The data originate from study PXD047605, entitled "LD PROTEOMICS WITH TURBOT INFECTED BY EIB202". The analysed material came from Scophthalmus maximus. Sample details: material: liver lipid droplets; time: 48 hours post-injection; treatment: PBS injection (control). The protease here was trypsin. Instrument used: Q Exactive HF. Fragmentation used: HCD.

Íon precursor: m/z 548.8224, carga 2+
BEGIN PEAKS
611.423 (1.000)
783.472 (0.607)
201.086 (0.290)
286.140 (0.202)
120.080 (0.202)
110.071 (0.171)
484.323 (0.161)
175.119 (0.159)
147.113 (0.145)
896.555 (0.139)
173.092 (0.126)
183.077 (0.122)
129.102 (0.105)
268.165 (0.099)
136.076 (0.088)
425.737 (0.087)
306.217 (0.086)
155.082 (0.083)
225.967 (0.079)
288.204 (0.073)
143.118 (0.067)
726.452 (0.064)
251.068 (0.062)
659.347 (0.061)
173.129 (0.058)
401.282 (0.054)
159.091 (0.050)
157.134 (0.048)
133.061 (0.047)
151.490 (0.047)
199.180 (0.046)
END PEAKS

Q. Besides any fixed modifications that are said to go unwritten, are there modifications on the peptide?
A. Negative.

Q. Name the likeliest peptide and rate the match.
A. EAIGDPLLLR, probability 0.99

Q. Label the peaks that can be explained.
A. 611.423: y5, 783.472: y7, 201.086: b2, 286.140: internal-IGD, 175.119: y1, 896.555: y8, 173.092: a2, 183.077: b2-H2O, 306.217: y5++, 288.204: y2, 726.452: y6, 401.282: y3

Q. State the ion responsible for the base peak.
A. The peak at m/z 611.423 is y5: the last 5 residues (PLLLR), charge 1+.